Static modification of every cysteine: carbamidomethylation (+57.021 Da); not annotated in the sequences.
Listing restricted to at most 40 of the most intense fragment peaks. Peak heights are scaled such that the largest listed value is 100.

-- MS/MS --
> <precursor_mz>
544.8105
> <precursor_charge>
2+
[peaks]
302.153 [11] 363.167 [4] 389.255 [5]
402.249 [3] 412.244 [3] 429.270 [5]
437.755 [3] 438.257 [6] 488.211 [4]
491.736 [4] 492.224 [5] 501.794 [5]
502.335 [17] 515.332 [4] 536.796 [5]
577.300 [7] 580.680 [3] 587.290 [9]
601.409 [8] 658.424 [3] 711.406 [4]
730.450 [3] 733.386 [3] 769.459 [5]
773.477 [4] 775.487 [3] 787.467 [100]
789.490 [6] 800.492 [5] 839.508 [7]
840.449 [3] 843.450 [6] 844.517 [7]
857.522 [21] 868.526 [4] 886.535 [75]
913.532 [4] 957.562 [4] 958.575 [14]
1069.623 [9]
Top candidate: MAVEGVLK(+86.04)R (highly likely, 90%)
Mass error: +0.4 ppm | Backbone bonds with an ion: 7 of 8 | Protein's organism: Mus musculus | Order not fixed by the main ion series: K8-R9
Ion assignments:
389.255	y(2)
502.335	y(3)
601.409	y(4)
658.424	y(5)
787.467	y(6)
886.535	y(7)
957.562	y(8)
302.153	b(3)
488.211	b(5)
587.290	b(6)
769.459	y(6)-18
868.526	y(7)-18

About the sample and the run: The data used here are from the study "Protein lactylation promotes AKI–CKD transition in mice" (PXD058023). Taxon: Mus musculus. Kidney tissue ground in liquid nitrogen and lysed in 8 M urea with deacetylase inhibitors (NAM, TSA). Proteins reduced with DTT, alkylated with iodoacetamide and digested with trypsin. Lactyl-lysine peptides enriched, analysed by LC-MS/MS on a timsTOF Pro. Experimental condition: material: kidney. The proteins were cleaved with trypsin. The mass spectrometer used for acquisition was timsTOF Pro. Peaks come from MaxQuant's processed lists, in which most multiply charged fragments are given as 1+.